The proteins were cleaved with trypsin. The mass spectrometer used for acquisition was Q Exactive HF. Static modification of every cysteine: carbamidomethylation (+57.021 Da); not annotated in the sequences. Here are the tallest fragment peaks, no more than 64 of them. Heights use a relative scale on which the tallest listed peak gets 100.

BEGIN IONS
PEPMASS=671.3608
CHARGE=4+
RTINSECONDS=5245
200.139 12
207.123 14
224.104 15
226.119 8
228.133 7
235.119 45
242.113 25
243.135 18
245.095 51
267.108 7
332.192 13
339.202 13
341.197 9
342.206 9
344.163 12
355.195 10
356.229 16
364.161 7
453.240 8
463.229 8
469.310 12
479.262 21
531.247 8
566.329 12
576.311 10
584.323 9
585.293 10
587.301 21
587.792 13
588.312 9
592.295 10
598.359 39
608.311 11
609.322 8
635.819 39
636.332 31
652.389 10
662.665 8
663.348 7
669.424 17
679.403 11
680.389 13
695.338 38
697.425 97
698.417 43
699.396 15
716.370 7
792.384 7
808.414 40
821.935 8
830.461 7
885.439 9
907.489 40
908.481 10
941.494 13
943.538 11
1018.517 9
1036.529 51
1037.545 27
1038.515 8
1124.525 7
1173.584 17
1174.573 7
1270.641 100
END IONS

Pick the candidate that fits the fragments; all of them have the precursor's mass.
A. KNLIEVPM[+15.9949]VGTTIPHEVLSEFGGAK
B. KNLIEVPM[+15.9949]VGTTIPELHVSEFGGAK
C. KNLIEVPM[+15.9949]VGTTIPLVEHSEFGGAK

Answer: A (KNLIEVPM[+15.9949]VGTTIPHEVLSEFGGAK). Matching b and y ions: 17 for A, 14 for B and 14 for C.

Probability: 99%
Annotation:
  1270.641 y12
  697.425 b6
  245.095 int(PM[+15.9949])
  1036.529 y10
  235.119 int(PH)
  907.489 y9
  808.414 y8
  598.359 b5
  635.819 y12++
  695.338 y7
  587.301 y11++
  479.262 y5
  243.135 int(IE)
  1173.584 y11
  356.229 b3
  207.123 int(PH-CO)
  339.202 b3-NH3
  680.389 b6-NH3
  332.192 y4
  200.139 y2-H2O
  344.163 int(VPM[+15.9949])
  469.310 b4
  679.403 b6-H2O
  608.311 y6
  576.311 int(PHEVL)
  1018.517 y10-H2O
  662.665 y19+++
  463.229 int(PHEV)
  226.119 b2-NH3
  821.935 y16++
  663.348 int(PHEVLS)
  228.133 int(NL)
  364.161 int(PHE)
  267.108 int(HE)